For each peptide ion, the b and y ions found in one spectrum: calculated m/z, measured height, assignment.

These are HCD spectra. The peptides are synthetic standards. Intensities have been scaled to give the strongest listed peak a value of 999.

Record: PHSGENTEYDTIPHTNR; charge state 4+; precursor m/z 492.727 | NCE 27
```text
175.119 [20] <y(1)>
235.119 [141] <b(2)>
254.611 [19] <b(5)++>
264.138 [26] <y(4)++>
289.162 [17] <y(2)>
311.633 [58] <b(6)++>
312.664 [418] <y(5)++>
322.151 [16] <b(3)>
369.206 [52] <y(6)++>
372.853 [88] <y(9)+++>
379.172 [19] <b(4)>
390.210 [67] <y(3)>
419.730 [121] <y(7)++>
426.678 [54] <b(8)++>
449.549 [16] <y(11)+++>
477.244 [338] <y(8)++>
508.209 [134] <b(9)++>
508.215 [134] <b(5)>
527.268 [65] <y(4)>
558.775 [673] <y(9)++>
622.258 [210] <b(6)>
623.297 [125] <y(10)++>
624.321 [999] <y(5)>
673.820 [29] <y(11)++>
723.306 [117] <b(7)>
737.405 [34] <y(6)>
838.453 [36] <y(7)>
852.348 [64] <b(8)>
953.480 [21] <y(8)>
1116.543 [6] <y(9)>
```

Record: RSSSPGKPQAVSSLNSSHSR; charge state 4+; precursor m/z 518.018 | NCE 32
```text
175.119 [165] <y(1)>
200.109 [132] <y(3)++>
243.625 [175] <y(4)++>
262.151 [206] <y(2)>
287.141 [213] <y(5)++>
344.162 [235] <y(6)++>
399.210 [450] <y(3)>
399.217 [450] <b(8)++>
400.704 [134] <y(7)++>
418.204 [477] <b(4)>
457.232 [770] <y(13)+++>
463.246 [120] <b(9)++>
486.242 [482] <y(4)>
487.736 [183] <y(9)++>
498.765 [153] <b(10)++>
548.299 [212] <b(11)++>
572.279 [400] <b(6)>
572.789 [108] <y(11)++>
573.274 [796] <y(5)>
635.331 [619] <b(13)++>
685.345 [376] <y(13)++>
687.317 [785] <y(6)>
691.873 [324] <b(14)++>
700.374 [999] <b(7)>
748.894 [161] <b(15)++>
749.392 [153] <y(14)++>
887.433 [119] <y(8)>
974.465 [141] <y(9)>
```

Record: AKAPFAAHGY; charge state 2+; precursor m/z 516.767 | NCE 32
```text
200.139 [649] <b(2)>
239.103 [44] <y(2)>
271.176 [421] <b(3)>
333.156 [11] <y(6)++>
368.229 [6] <b(4)>
376.162 [623] <y(3)>
381.682 [290] <y(7)++>
397.719 [22] <b(8)++>
417.201 [36] <y(8)++>
426.230 [18] <b(9)++>
447.199 [172] <y(4)>
481.248 [59] <y(9)++>
515.298 [7] <b(5)>
518.236 [200] <y(5)>
586.335 [21] <b(6)>
657.372 [39] <b(7)>
665.304 [176] <y(6)>
762.357 [999] <y(7)>
794.431 [16] <b(8)>
833.394 [564] <y(8)>
961.489 [7] <y(9)>
```

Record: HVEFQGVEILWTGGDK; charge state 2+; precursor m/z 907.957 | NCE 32
```text
147.113 [88] <y(1)>
237.135 [999] <b(2)>
262.140 [71] <y(2)>
319.161 [105] <y(3)>
366.177 [228] <b(3)>
376.183 [380] <y(4)>
463.722 [25] <b(8)++>
477.230 [518] <y(5)>
513.246 [130] <b(4)>
520.264 [9] <b(9)++>
641.304 [128] <b(5)>
663.310 [458] <y(6)>
669.846 [7] <b(11)++>
698.326 [87] <b(6)>
776.394 [274] <y(7)>
777.391 [84] <b(14)++>
797.394 [91] <b(7)>
889.478 [109] <y(8)>
926.437 [170] <b(8)>
1018.520 [124] <y(9)>
1039.521 [133] <b(9)>
1117.589 [32] <y(10)>
1152.605 [114] <b(10)>
1174.610 [183] <y(11)>
1302.669 [53] <y(12)>
1338.684 [26] <b(11)>
1439.732 [11] <b(12)>
1449.737 [89] <y(13)>
1496.753 [5] <b(13)>
1553.775 [5] <b(14)>
1578.780 [185] <y(14)>
1668.802 [5] <b(15)>
1677.848 [38] <y(15)>
```

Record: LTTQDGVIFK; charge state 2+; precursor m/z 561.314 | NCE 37
```text
147.113 [473] <y(1)>
215.139 [397] <b(2)>
294.181 [999] <y(2)>
403.724 [26] <y(7)++>
407.265 [605] <y(3)>
454.248 [27] <y(8)++>
506.334 [84] <y(4)>
563.355 [509] <y(5)>
678.382 [585] <y(6)>
715.362 [44] <b(7)>
806.441 [215] <y(7)>
907.488 [459] <y(8)>
1008.536 [207] <y(9)>
```

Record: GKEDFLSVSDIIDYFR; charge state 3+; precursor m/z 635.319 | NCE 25
```text
175.119 [31] <y(1)>
186.124 [39] <b(2)>
243.129 [3] <y(3)++>
300.642 [3] <y(4)++>
315.166 [7] <b(3)>
322.187 [56] <y(2)>
345.676 [5] <b(6)++>
357.184 [105] <y(5)++>
389.193 [16] <b(7)++>
413.727 [35] <y(6)++>
430.193 [25] <b(4)>
438.727 [27] <b(8)++>
471.240 [7] <y(7)++>
482.243 [42] <b(9)++>
485.251 [216] <y(3)>
514.756 [27] <y(8)++>
539.756 [115] <b(10)++>
564.290 [11] <y(9)++>
577.262 [68] <b(5)>
596.298 [52] <b(11)++>
600.278 [815] <y(4)>
607.806 [9] <y(10)++>
652.840 [8] <b(12)++>
690.346 [165] <b(6)>
710.354 [8] <b(13)++>
713.362 [999] <y(5)>
777.378 [161] <b(7)>
826.446 [152] <y(6)>
865.420 [2] <b(15)++>
876.446 [134] <b(8)>
941.473 [168] <y(7)>
963.478 [32] <b(9)>
1028.505 [255] <y(8)>
1078.505 [360] <b(10)>
1127.573 [16] <y(9)>
1191.589 [158] <b(11)>
1214.605 [17] <y(10)>
1419.700 [2] <b(13)>
```

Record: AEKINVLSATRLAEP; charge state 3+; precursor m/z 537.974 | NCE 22
```text
116.071 [543] <y(1)>
201.087 [17] <b(2)>
245.113 [43] <y(2)>
278.658 [2] <b(5)++>
316.150 [5] <y(3)>
328.192 [45] <b(6)++>
329.182 [7] <b(3)>
343.695 [2] <y(6)++>
379.214 [5] <y(7)++>
384.734 [84] <b(7)++>
422.730 [18] <y(8)++>
428.250 [41] <b(8)++>
429.234 [5] <y(4)>
442.266 [18] <b(4)>
463.769 [5] <b(9)++>
479.272 [12] <y(9)++>
514.293 [7] <b(10)++>
556.309 [25] <b(5)>
585.336 [20] <y(5)>
585.828 [2] <y(11)++>
592.343 [40] <b(11)++>
642.370 [20] <y(12)++>
648.885 [80] <b(12)++>
655.377 [303] <b(6)>
684.404 [290] <b(13)++>
686.383 [57] <y(6)>
706.417 [13] <y(13)++>
748.925 [999] <b(14)++>
757.420 [64] <y(7)>
768.461 [46] <b(7)>
770.938 [2] <y(14)++>
844.452 [260] <y(8)>
855.493 [13] <b(8)>
926.531 [7] <b(9)>
957.536 [9] <y(9)>
1296.763 [2] <b(12)>
```

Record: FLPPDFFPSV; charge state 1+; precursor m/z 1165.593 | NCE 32
```text
205.118 [12] <y(2)>
261.160 [45] <b(2)>
302.171 [117] <y(3)>
358.213 [7] <b(3)>
449.239 [74] <y(4)>
455.265 [4] <b(4)>
570.292 [7] <b(5)>
596.308 [3] <y(5)>
717.361 [60] <b(6)>
808.388 [39] <y(7)>
864.429 [156] <b(7)>
905.440 [999] <y(8)>
961.482 [4] <b(8)>
1018.524 [3] <y(9)>
1048.514 [3] <b(9)>
```

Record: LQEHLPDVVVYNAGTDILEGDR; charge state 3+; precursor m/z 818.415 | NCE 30
```text
175.119 [140] <y(1)>
242.150 [131] <b(2)>
347.167 [222] <y(3)>
459.730 [51] <y(8)++>
466.745 [169] <b(8)++>
476.210 [158] <y(4)>
508.251 [75] <b(4)>
516.280 [268] <b(9)++>
565.814 [197] <b(10)++>
589.294 [250] <y(5)>
621.336 [378] <b(5)>
647.346 [101] <b(11)++>
662.312 [62] <y(12)++>
702.378 [199] <y(6)>
704.367 [63] <b(12)++>
739.886 [162] <b(13)++>
817.405 [197] <y(7)>
818.920 [540] <b(15)++>
833.415 [75] <b(7)>
918.453 [261] <y(8)>
932.484 [536] <b(8)>
975.474 [999] <y(9)>
1031.552 [618] <b(9)>
1046.511 [459] <y(10)>
1130.620 [459] <b(10)>
1160.554 [368] <y(11)>
1293.684 [69] <b(11)>
1323.618 [261] <y(12)>
1422.686 [75] <y(13)>
```

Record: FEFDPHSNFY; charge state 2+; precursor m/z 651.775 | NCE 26
```text
182.081 [203] <y(1)>
277.118 [993] <b(2)>
329.150 [98] <y(2)>
424.187 [58] <b(3)>
443.193 [8] <y(3)>
487.704 [39] <b(8)++>
513.719 [58] <y(8)++>
530.225 [21] <y(4)>
539.214 [114] <b(4)>
561.238 [61] <b(9)++>
578.241 [14] <y(9)++>
667.283 [85] <y(5)>
764.336 [999] <y(6)>
773.325 [34] <b(6)>
860.357 [17] <b(7)>
879.363 [150] <y(7)>
974.400 [147] <b(8)>
1026.432 [750] <y(8)>
1121.469 [155] <b(9)>
1155.474 [132] <y(9)>
```

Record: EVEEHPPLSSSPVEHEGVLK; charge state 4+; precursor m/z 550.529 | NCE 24
```text
147.113 [44] <y(1)>
229.118 [55] <b(2)>
260.197 [22] <y(2)>
304.171 [13] <y(8)+++>
336.522 [54] <y(9)+++>
341.698 [27] <y(6)++>
358.161 [3] <b(3)>
359.265 [2] <y(3)>
365.533 [23] <y(10)+++>
394.544 [16] <y(11)+++>
406.219 [11] <y(7)++>
416.287 [17] <y(4)>
423.554 [50] <y(12)+++>
455.753 [12] <y(8)++>
461.249 [2] <y(13)+++>
466.230 [2] <b(8)++>
493.600 [16] <y(14)+++>
504.280 [559] <y(9)++>
525.951 [217] <y(15)+++>
545.329 [24] <y(5)>
547.796 [234] <y(10)++>
571.637 [185] <y(16)+++>
591.312 [302] <y(11)++>
596.778 [3] <b(11)++>
614.651 [321] <y(17)+++>
624.262 [22] <b(5)>
634.828 [986] <y(12)++>
645.304 [3] <b(12)++>
657.665 [999] <y(18)+++>
682.388 [39] <y(6)>
690.688 [48] <y(19)+++>
691.370 [84] <y(13)++>
721.315 [2] <b(6)>
739.896 [32] <y(14)++>
788.422 [203] <y(15)++>
811.431 [42] <y(7)>
818.368 [2] <b(7)>
910.499 [11] <y(8)>
970.455 [3] <b(18)++>
1007.552 [35] <y(9)>
1035.529 [3] <y(19)++>
1094.584 [2] <y(10)>
1192.548 [1] <b(11)>
```

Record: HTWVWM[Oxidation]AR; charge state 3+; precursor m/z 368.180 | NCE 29
```text
175.119 [627] <y(1)>
239.114 [982] <b(2)>
246.156 [654] <y(2)>
393.191 [999] <y(3)>
425.193 [373] <b(3)>
524.262 [228] <b(4)>
579.271 [469] <y(4)>
```

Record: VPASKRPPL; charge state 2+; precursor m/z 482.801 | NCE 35
```text
132.102 [2] <y(1)>
197.128 [55] <b(2)>
229.155 [20] <y(2)>
268.166 [13] <b(3)>
305.705 [4] <y(5)++>
326.207 [76] <y(3)>
349.221 [39] <y(6)++>
355.198 [6] <b(4)>
384.740 [108] <y(7)++>
417.253 [2] <b(8)++>
433.266 [999] <y(8)++>
482.309 [55] <y(4)>
610.404 [64] <y(5)>
639.394 [9] <b(6)>
697.436 [330] <y(6)>
768.473 [417] <y(7)>
865.525 [121] <y(8)>
```